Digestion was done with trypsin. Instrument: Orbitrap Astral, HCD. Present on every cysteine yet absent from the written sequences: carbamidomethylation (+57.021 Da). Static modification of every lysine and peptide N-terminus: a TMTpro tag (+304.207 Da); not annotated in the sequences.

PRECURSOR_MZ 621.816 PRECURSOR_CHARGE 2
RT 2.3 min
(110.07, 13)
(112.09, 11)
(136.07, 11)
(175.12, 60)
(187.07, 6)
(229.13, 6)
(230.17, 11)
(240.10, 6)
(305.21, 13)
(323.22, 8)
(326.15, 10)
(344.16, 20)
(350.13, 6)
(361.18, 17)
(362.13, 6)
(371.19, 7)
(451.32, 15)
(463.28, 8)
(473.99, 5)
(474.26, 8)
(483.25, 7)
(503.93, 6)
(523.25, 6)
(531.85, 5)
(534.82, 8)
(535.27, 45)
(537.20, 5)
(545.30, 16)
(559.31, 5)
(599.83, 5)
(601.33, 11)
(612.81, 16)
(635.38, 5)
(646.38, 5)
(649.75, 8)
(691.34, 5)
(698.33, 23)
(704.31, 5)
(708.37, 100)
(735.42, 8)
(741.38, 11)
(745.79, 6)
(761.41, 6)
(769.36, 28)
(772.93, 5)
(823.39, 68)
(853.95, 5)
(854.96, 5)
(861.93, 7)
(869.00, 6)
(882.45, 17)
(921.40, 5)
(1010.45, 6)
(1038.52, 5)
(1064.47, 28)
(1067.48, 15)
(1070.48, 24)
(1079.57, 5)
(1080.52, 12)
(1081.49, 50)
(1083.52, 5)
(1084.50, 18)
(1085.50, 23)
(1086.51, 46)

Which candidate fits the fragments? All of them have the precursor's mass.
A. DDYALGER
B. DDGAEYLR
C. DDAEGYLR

Option A: DDYALGER.

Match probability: 99%
Assigned peaks:
112.09	Imm-R-NH3
136.07	Imm-Y
175.12	y1
187.07	int GE
305.21	intact tag
344.16	y3-NH3
350.13	int DYA
361.18	y3
371.19	int ALGE
474.26	y4
535.27	b2
545.30	y5
612.81	prec-H2O++
691.34	y6-NH3
698.33	b3
708.37	y6
769.36	b4
823.39	y7
882.45	b5